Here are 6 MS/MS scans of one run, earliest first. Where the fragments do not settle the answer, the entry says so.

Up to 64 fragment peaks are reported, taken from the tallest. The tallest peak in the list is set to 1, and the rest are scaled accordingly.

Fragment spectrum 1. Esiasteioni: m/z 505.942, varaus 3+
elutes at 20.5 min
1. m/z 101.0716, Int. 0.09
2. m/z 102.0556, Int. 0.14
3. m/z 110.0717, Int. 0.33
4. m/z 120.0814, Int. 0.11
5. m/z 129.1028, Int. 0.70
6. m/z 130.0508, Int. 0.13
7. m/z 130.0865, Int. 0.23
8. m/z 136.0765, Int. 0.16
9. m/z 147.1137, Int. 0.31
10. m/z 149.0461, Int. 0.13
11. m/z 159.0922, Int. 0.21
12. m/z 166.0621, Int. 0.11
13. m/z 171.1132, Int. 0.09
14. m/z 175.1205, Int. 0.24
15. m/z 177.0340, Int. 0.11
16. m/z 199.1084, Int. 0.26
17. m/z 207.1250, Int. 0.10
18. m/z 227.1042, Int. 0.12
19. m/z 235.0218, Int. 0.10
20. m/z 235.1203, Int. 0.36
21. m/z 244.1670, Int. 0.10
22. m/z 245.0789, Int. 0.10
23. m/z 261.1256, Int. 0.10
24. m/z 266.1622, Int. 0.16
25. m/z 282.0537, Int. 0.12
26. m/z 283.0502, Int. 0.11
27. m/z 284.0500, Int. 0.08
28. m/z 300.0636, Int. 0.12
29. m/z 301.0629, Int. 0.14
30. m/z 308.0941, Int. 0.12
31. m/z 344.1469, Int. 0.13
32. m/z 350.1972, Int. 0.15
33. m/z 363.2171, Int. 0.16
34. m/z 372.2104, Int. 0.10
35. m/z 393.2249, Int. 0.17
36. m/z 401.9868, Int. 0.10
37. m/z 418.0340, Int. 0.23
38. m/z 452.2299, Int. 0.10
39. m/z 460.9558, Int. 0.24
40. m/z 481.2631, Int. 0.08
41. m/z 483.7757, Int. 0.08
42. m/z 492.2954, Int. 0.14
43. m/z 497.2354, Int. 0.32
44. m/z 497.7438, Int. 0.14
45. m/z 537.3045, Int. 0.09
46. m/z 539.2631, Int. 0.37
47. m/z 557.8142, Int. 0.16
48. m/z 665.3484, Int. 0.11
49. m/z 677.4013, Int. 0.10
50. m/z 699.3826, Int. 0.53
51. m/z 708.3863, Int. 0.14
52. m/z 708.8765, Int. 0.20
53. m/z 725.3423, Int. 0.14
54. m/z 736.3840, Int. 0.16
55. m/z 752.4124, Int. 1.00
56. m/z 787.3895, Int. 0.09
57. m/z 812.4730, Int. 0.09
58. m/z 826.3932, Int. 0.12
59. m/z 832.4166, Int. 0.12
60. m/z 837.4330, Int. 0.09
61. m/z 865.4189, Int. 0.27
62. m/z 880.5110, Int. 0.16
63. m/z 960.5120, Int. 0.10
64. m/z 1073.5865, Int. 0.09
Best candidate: VDEVIKEAEEAKR
Confidence: 0.90
PTMs: none; Molecular formula: C64H110N18O24; Theoretical neutral mass: 1514.7940 Da; Cleavages seen: 6 of 12; Source protein: Biotin synthase, mitochondrial (BIO2, P32451); Protein positions: 124-136; Neutral mass: 1514.804 Da
Peaks accounted for: 102.0556 -> imm E, 175.1205 -> y1, 344.1469 -> b3, 537.3045 -> y9 2+, 708.8765 -> y12 2+, 832.4166 -> y7, 960.5120 -> y8, 1073.5865 -> y9

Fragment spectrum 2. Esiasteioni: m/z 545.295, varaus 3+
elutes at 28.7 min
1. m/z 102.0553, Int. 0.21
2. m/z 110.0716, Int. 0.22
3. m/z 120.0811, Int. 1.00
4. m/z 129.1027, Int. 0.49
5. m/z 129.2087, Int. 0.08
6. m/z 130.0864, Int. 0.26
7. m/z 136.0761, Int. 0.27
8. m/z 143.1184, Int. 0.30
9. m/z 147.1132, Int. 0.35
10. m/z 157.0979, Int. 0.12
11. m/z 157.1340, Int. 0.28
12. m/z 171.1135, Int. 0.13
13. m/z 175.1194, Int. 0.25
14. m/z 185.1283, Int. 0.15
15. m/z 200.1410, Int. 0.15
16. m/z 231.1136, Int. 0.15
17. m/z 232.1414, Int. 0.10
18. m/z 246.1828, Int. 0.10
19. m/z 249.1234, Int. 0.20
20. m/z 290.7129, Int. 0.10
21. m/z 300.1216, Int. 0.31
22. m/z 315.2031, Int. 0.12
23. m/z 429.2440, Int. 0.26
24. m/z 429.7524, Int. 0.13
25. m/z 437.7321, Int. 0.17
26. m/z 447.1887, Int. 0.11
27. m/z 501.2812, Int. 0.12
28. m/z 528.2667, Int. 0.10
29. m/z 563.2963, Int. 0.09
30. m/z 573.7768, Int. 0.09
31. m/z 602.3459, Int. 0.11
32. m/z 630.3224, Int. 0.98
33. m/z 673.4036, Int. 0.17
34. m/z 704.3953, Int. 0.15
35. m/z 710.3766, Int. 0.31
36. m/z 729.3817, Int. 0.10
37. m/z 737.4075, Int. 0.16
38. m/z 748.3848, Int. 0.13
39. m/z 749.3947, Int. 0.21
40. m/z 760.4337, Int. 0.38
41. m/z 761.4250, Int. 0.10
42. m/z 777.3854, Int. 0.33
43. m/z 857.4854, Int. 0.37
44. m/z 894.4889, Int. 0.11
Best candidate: RSSIGEFPSADALRK
Confidence: 0.90
PTMs: none; Molecular formula: C70H116N22O23; Theoretical neutral mass: 1632.8584 Da; Cleavages seen: 6 of 14; Source protein: Protein ARG5,6, mitochondrial (ARG5,6, Q01217); Protein positions: 357-371; Neutral mass: 1632.863 Da
Peaks accounted for: 102.0553 -> imm E, 120.0811 -> imm F, 129.1027 -> y1-H2O, 130.0864 -> y1-NH3, 143.1184 -> internal-IG-CO, 147.1132 -> y1, 157.1340 -> internal-AL-CO, 171.1135 -> internal-IG, 185.1283 -> internal-AL, 200.1410 -> y3-NH3 2+, 429.2440 -> y8 2+, 437.7321 -> b8 2+, 501.2812 -> b5, 630.3224 -> b6, 673.4036 -> y6, 749.3947 -> a7, 760.4337 -> y7, 777.3854 -> b7, 857.4854 -> y8

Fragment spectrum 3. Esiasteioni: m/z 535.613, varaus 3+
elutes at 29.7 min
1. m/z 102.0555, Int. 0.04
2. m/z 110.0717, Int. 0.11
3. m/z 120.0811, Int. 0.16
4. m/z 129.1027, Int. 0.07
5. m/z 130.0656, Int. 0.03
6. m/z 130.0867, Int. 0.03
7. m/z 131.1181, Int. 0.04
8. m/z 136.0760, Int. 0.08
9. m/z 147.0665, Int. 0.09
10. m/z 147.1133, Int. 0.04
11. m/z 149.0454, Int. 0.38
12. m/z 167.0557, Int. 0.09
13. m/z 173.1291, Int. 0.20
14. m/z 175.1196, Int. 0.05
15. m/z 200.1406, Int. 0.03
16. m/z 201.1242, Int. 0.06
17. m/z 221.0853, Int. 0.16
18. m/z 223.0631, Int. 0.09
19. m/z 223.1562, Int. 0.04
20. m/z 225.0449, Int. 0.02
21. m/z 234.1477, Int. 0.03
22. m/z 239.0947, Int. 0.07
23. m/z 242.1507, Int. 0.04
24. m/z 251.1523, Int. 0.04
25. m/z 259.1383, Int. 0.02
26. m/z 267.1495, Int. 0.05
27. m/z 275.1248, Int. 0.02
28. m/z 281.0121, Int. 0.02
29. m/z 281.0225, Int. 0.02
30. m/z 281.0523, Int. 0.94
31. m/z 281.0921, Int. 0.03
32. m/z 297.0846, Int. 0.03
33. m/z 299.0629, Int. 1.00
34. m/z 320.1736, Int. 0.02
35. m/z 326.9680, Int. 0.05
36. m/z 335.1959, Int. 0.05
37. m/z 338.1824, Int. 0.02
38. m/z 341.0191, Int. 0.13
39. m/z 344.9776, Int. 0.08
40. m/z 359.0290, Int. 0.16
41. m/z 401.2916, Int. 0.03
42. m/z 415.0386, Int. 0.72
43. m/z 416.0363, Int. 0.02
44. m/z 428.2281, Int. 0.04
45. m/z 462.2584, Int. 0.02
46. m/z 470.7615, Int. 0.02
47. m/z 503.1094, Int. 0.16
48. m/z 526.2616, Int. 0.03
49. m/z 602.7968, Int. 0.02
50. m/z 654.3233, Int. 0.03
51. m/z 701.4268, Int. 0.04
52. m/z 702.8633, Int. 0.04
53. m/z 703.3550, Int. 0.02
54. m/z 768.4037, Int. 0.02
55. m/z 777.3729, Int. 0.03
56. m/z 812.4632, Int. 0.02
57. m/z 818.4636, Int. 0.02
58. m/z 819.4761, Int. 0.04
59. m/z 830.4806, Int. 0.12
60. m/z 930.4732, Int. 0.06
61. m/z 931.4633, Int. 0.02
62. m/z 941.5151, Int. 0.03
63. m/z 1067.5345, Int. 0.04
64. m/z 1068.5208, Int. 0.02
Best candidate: SLSIHHYIQTYSR
Confidence: 0.90
PTMs: none; Molecular formula: C72H109N21O21; Theoretical neutral mass: 1603.8107 Da; Cleavages seen: 7 of 12; Source protein: Arginine--tRNA ligase, mitochondrial (MSR1, P38714); Protein positions: 307-319; Neutral mass: 1603.817 Da
Peaks accounted for: 110.0717 -> imm H, 136.0760 -> imm Y, 173.1291 -> a2, 175.1196 -> y1, 201.1242 -> b2, 338.1824 -> b6 2+, 526.2616 -> y4, 602.7968 -> y9 2+, 654.3233 -> y5, 702.8633 -> y11 2+, 930.4732 -> y7, 1067.5345 -> y8

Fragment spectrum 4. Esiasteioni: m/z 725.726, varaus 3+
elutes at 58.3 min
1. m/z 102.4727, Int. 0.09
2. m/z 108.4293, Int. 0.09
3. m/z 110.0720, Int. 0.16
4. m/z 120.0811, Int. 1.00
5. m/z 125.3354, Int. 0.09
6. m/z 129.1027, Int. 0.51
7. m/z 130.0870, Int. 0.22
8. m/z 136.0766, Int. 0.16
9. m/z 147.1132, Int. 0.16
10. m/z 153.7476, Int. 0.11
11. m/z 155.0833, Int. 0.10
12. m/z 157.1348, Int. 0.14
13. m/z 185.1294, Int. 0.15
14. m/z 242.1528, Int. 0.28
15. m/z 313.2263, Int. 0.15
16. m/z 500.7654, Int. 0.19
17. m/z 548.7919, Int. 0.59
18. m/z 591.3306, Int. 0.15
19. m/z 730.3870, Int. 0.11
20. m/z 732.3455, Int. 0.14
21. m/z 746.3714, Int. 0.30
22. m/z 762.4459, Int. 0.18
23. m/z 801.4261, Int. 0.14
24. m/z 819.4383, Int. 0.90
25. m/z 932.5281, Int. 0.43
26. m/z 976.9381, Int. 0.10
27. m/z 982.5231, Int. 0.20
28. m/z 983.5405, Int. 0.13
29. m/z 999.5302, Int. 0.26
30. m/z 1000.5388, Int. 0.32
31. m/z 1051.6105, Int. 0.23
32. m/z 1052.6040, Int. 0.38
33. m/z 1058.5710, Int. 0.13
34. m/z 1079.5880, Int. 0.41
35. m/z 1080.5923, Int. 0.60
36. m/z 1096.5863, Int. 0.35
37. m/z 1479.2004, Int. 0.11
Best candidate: RYGTIIDIFPPTAANNNVAK
Confidence: 0.90
PTMs: none; Molecular formula: C98H155N27O29; Theoretical neutral mass: 2174.1484 Da; Cleavages seen: 8 of 19; Source protein: Mitochondrial escape protein 2 (YME2, P32843); Protein positions: 220-239; Neutral mass: 2174.156 Da
Peaks accounted for: 120.0811 -> imm F, 129.1027 -> y1-H2O, 130.0870 -> y1-NH3, 136.0766 -> imm Y, 147.1132 -> y1, 548.7919 -> y11 2+, 591.3306 -> b5, 730.3870 -> y7, 801.4261 -> y8, 819.4383 -> b7, 932.5281 -> b8, 999.5302 -> y10, 1000.5388 -> y10 isotope, 1079.5880 -> b9, 1096.5863 -> y11

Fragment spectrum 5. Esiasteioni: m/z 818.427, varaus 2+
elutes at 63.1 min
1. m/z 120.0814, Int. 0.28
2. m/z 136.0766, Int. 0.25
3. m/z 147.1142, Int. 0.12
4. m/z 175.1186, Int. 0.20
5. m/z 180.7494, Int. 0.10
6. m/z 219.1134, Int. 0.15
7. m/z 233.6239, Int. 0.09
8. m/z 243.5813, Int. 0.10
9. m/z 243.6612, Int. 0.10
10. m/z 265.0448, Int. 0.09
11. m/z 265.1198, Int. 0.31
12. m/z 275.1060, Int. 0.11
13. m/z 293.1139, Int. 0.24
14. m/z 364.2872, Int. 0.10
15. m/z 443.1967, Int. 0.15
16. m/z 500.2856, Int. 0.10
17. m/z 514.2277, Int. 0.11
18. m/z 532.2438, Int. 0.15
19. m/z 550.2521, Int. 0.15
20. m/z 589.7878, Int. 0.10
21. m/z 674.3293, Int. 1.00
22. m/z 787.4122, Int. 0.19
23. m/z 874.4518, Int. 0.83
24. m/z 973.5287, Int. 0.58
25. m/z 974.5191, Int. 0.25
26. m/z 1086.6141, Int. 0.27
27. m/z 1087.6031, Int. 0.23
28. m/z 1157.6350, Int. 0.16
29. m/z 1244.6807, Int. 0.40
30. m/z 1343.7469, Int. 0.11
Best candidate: EYVSALVSIPSPMSR
Confidence: 0.99
PTMs: none; Molecular formula: C72H118N18O23S; Theoretical neutral mass: 1634.8338 Da; Cleavages seen: 9 of 14; Source protein: [Pyruvate dehydrogenase [acetyl-transferring]]-phosphatase 1, mitochondrial (PTC5, Q12511); Protein positions: 516-530; Neutral mass: 1634.839 Da
Peaks accounted for: 136.0766 -> imm Y, 175.1186 -> y1, 265.1198 -> a2, 275.1060 -> b2-H2O, 293.1139 -> b2, 532.2438 -> b5-H2O, 550.2521 -> b5, 674.3293 -> y6, 787.4122 -> y7, 874.4518 -> y8, 973.5287 -> y9, 1086.6141 -> y10, 1157.6350 -> y11, 1244.6807 -> y12, 1343.7469 -> y13

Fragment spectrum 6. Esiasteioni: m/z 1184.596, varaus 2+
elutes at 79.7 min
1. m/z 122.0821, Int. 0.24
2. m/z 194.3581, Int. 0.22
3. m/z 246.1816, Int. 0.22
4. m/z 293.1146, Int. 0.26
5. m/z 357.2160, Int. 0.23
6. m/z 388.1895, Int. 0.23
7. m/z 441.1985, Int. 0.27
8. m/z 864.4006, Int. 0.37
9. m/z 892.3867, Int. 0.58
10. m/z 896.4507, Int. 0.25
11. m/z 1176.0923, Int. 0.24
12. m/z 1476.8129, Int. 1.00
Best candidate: EYLSDFHPSILGLTGTFDEVK
Confidence: 0.60
Neutral mass: 2367.177 Da
Peaks accounted for: 246.1816 -> y2, 293.1146 -> b2, 357.2160 -> y3-H2O, 388.1895 -> b3-H2O, 892.3867 -> b7, 896.4507 -> y8, 1176.0923 -> parent-NH3 2+, 1476.8129 -> y14

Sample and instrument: Sampled organism(s): Saccharomyces cerevisiae. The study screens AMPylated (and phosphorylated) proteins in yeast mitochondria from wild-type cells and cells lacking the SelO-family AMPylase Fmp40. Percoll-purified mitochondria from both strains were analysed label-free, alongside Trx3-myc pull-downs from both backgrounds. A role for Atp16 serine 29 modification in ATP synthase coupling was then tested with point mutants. Recorded for this sample: material: mitochondria; genotype: wild type; method: Orbitrap Exploris 480, DDA positive mode. Proteins were digested with trypsin. MS/MS fragmentation: HCD.